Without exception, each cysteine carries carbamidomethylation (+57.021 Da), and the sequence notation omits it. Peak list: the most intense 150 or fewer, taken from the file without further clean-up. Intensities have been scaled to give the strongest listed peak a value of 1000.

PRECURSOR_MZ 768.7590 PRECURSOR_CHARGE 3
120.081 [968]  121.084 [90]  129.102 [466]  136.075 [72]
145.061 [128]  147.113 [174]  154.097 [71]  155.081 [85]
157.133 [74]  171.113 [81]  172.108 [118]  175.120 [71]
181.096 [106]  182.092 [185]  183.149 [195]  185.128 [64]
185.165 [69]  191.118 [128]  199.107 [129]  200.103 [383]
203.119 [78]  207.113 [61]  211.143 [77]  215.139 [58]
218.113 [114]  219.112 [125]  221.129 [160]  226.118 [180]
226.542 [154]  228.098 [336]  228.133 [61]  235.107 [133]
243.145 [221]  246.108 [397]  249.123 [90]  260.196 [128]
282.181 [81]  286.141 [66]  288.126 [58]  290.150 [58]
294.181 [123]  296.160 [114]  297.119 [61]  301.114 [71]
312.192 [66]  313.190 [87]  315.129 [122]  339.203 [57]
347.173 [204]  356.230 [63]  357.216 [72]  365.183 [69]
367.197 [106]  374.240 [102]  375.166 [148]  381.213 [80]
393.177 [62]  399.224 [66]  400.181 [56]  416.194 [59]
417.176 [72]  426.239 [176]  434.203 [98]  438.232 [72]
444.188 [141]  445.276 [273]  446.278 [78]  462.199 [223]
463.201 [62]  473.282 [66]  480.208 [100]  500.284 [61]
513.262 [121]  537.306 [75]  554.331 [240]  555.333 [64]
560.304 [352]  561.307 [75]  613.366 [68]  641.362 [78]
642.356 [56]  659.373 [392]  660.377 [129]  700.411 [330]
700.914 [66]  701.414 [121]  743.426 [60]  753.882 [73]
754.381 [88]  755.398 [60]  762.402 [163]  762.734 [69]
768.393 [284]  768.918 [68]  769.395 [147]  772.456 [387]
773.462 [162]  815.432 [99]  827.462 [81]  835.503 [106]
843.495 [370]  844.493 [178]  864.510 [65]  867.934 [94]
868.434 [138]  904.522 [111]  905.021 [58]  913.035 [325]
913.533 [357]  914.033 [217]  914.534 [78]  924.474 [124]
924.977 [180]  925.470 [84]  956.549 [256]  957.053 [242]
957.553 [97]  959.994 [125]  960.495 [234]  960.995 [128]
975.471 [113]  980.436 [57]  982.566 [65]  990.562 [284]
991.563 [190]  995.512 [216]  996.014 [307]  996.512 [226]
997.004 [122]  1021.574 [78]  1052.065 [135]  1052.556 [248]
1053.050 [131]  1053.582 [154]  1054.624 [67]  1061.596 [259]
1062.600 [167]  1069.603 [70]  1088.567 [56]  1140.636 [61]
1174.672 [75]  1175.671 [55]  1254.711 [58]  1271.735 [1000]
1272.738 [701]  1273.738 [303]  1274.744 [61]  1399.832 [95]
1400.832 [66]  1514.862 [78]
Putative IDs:
  SGTFSPTLNKPIAFALVDANIK (prob. 99%)
Mods: none
Formula: C106H170N26O31
Calculated mass: 2303.2525 Da
Error: +1.1 ppm
Share of listed intensity explained: 62%
Bond coverage: 17 of 21
Protein's organism: Fervidobacterium pennivorans
Neutral mass: 2303.255 Da
Peptide ends: one end was not made by the enzyme
Order not fixed by the main ion series: S1-G2, T7-N9, P11-I12
Peak identities:
120.081 → immonium F
121.084 → immonium F 13C
129.102 → y1-H2O
145.061 → b2
147.113 → y1
157.133 → int IA-CO
171.113 → int PT-CO
181.096 → int PT-H2O
183.149 → int PI-CO
185.128 → int IA
191.118 → int AF-CO
199.107 → int PT
207.113 → int FS-CO
211.143 → int PI
215.139 → int TL
218.113 → a3
219.112 → int AF
221.129 → int TF-CO
228.098 → b3-H2O
228.133 → int LN
235.107 → int FS
243.145 → int NK
246.108 → b3
249.123 → int TF
260.196 → y2
282.181 → int PIA
286.141 → int SPT
290.150 → int AFA
294.181 → int PTL-H2O
301.114 → int DAN
312.192 → int PTL
356.230 → y3-H2O
357.216 → y3-NH3
365.183 → a4
374.240 → y3
375.166 → b4-H2O
393.177 → b4
399.224 → int SPTL
400.181 → int VDAN
445.276 → y4
446.278 → y4 13C
462.199 → b5-H2O
463.201 → b5-H2O 13C
480.208 → b5
500.284 → int PIAFA
554.331 → int PTLNK
555.333 → int PTLNK 13C
560.304 → y5
561.307 → y5 13C
641.362 → y6-H2O
659.373 → y6
660.377 → y6 13C
772.456 → y7
773.462 → y7 13C
843.495 → y8
844.493 → y8 13C
864.510 → y16(2+)
904.522 → y17-NH3(2+)
905.021 → y17-NH3(2+) 13C
913.035 → y17(2+)
913.533 → y17(2+) 13C
914.033 → y17(2+) 13C2
914.534 → y17(2+) 13C3
956.549 → y18(2+)
957.053 → y18(2+) 13C
957.553 → y18(2+) 13C2
990.562 → y9
991.563 → y9 13C
1021.574 → y19-NH3(2+)
1061.596 → y10
1062.600 → y10 13C
1254.711 → y12-NH3
1271.735 → y12
1272.738 → y12 13C
1273.738 → y12 13C2
1274.744 → y12 13C3
1399.832 → y13
1400.832 → y13 13C

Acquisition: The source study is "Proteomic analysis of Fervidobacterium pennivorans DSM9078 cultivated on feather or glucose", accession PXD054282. Material from Fervidobacterium pennivorans DSM 9078 was analysed. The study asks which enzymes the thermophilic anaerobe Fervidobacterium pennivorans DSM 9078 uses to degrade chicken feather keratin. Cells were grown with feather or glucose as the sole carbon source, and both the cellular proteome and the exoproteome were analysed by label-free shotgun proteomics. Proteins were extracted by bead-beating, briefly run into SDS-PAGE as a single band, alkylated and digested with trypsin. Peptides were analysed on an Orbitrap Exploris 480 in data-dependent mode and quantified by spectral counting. The sample: strain: DSM 9078; genome: CP003260. The proteins underwent trypsin digestion. These spectra were measured on Orbitrap Exploris 480.